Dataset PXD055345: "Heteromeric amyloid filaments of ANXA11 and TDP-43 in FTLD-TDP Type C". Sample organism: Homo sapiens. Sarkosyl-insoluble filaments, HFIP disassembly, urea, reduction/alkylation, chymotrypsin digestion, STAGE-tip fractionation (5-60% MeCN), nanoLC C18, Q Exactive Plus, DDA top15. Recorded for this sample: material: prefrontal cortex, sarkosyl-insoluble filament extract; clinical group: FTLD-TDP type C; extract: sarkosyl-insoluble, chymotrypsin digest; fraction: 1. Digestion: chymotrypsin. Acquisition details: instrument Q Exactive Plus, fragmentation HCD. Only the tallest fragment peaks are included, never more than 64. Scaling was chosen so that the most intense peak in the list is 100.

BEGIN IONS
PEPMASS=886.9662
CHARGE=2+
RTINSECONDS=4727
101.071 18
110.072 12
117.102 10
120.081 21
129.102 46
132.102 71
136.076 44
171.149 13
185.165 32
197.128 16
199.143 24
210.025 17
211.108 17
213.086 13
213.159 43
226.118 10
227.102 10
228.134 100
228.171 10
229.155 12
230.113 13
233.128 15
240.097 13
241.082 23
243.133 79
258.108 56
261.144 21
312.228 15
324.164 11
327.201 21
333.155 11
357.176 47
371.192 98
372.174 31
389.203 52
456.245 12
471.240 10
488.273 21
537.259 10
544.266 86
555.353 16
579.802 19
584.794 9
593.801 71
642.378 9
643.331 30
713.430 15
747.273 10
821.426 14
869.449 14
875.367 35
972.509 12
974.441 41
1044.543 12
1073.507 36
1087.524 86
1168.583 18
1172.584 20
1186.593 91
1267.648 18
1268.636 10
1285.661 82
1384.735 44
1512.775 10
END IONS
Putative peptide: IVVKDSAGDSDVVVQEL
Conf.: firm
Calculated monoisotopic mass: 1771.9204 Da
Error: -1.4 ppm
Cleavages seen: 10 of 16
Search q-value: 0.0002
Source protein: Acetyl-coenzyme A synthetase 2-like, mitochondrial (ACSS1, Q9NUB1)
Protein positions: 596-612
Protein's organism: Homo sapiens
Annotated peaks: 101.07 = imm. Q, 132.10 = y_1, 171.15 = internal-VV-CO, 185.17 = a_2, 199.14 = internal-VV, 213.16 = b_2, 228.13 = internal-VQ, 228.17 = internal-VK, 230.11 = internal-QE-CO, 240.10 = internal-QE-H2O, 243.13 = y_2-H2O, 258.11 = internal-QE, 261.14 = y_2, 312.23 = b_3, 327.20 = internal-VVQ, 357.18 = internal-VQE, 371.19 = y_3-H2O, 372.17 = y_3-NH3, 389.20 = y_3, 456.25 = internal-VVQE, 471.24 = y_4-NH3, 488.27 = y_4, 544.27 = b_11(2+), 555.35 = b_5, 584.79 = b_12-H2O(2+), 593.80 = b_12(2+), 642.38 = b_6, 643.33 = b_13(2+), 821.43 = b_16(2+), 1087.52 = b_11, 1168.58 = b_12-H2O, 1186.59 = b_12, 1267.65 = b_13-H2O, 1268.64 = b_13-NH3, 1285.66 = b_13, 1384.74 = b_14, 1512.78 = b_15